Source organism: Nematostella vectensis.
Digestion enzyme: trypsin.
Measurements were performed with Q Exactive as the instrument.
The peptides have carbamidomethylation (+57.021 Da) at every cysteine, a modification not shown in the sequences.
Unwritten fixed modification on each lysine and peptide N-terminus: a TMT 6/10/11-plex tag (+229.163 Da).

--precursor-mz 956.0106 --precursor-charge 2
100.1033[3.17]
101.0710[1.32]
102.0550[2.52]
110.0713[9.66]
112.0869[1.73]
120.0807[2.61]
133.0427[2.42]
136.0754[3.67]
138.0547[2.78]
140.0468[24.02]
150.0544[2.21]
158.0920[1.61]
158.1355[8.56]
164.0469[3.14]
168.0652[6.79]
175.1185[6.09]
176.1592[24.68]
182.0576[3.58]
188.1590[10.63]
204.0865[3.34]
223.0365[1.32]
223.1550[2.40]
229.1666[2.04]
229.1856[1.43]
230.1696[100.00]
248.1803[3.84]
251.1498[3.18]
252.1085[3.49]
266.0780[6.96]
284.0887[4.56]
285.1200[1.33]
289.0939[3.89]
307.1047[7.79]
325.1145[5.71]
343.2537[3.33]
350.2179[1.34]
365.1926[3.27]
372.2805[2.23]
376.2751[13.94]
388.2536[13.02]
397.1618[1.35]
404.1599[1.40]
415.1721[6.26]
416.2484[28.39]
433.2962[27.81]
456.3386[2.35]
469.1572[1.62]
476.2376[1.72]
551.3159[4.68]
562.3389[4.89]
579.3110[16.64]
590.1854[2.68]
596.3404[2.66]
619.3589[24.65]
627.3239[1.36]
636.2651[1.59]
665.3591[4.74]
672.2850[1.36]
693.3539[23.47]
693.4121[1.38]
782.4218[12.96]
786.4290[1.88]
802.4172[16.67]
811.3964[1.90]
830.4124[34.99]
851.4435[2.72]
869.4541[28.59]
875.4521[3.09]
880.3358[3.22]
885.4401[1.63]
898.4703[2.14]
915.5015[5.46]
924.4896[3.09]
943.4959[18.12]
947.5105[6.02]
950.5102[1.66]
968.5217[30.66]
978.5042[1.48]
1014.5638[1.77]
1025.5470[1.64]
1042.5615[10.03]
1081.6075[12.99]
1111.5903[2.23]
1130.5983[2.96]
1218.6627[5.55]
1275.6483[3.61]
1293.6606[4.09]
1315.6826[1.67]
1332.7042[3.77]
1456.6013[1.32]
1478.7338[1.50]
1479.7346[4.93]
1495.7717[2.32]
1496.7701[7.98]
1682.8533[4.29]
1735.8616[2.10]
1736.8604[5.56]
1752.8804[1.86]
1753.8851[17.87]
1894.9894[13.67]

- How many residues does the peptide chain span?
  Its length is 12 residues.

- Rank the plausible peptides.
  WYNHIVSYGEGK - very high, 99%

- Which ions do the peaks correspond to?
  102.06 (immonium E) | 110.07 (immonium H) | 136.08 (immonium Y) | 223.16 (internal HI-CO) | 230.17 (intact tag) | 251.15 (internal HI) | 252.11 (internal NH) | 350.22 (internal HIV) | 365.19 (internal NHI) | 376.28 (y1) | 388.25 (a1) | 415.17 (internal YNH) | 416.25 (b1) | 433.30 (y2) | 551.32 (a2) | 562.34 (y3) | 579.31 (b2) | 619.36 (y4) | 665.36 (a3) | 693.35 (b3) | 782.42 (y5) | 802.42 (a4) | 830.41 (b4) | 851.44 (y6-H2O) | 869.45 (y6) | 915.50 (a5) | 943.50 (b5) | 950.51 (y7-H2O) | 968.52 (y7) | 1014.56 (a6) | 1025.55 (b6-NH3) | 1042.56 (b6) | 1081.61 (y8) | 1111.59 (b7-H2O) | 1218.66 (y9) | 1315.68 (y10-NH3) | 1332.70 (y10) | 1478.73 (b10) | 1495.77 (y11)

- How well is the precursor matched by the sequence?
  Against the calculated m/z of 956.0119, the error is -1.3 ppm.

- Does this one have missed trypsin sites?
  No missed sites.

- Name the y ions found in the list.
  y1, y2, y3, y4, y5, y6, y7, y8, y9, y10 and y11.

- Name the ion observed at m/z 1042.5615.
  The signal at m/z 1042.5615 is annotated b6: the first 6 residues (WYNHIV), charge 1+.